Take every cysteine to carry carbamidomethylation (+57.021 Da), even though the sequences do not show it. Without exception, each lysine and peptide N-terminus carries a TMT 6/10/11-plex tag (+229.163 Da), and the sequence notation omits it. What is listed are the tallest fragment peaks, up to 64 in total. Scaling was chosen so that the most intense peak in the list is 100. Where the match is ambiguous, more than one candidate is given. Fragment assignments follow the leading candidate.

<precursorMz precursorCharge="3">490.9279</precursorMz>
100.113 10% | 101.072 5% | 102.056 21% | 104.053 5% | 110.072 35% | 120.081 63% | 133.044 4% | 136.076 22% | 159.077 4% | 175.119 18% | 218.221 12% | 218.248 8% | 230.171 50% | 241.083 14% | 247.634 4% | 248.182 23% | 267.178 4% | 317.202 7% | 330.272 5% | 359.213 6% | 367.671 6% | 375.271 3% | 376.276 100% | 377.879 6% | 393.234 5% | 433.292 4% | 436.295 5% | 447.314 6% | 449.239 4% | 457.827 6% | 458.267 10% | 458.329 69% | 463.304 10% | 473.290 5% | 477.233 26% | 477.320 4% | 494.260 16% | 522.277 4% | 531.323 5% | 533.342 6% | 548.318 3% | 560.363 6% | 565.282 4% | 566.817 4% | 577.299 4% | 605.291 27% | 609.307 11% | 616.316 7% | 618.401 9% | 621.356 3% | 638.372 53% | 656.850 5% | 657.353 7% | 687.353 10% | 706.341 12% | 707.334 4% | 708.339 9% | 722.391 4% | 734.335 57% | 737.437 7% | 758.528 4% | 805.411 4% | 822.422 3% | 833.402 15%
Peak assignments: {"y1": 376.276, "y3": 638.372, "y4": 737.437, "b1": 317.202, "b2": 477.233, "b3": 605.291, "b4": 734.335, "b5": 833.402, "y2-H2O": 473.290, "a2": 449.239, "a3": 577.299, "a4": 706.341, "a5": 805.411, "imm Q": 101.072, "imm E": 102.056, "imm F": 120.081, "imm C(cam)": 133.044, "whole tag": 230.171}
Call: SCQEVFDK
Certainty: 0.99
Alternatives: -
Mods: only the fixed ones; Molecular formula: C58[13C]8H105N13[15N]2O20S; Calculated monoisotopic mass: 1469.7590 Da; Share of listed intensity explained: 52%; Bond coverage: 6 of 7; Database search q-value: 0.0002; Protein: Beta-1,4-glucuronyltransferase 1 (B4gat1, D3ZHA1); Protein's organism: Rattus norvegicus; Measured neutral mass: 1469.762 Da; Order not shown by the fragments: F6-D7

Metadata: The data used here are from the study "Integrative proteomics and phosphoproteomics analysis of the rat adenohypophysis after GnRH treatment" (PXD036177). The sample derives from Rattus norvegicus. Proteolysis was carried out with trypsin. Tandem mass spectra were obtained on Q Exactive HF by means of HCD fragmentation.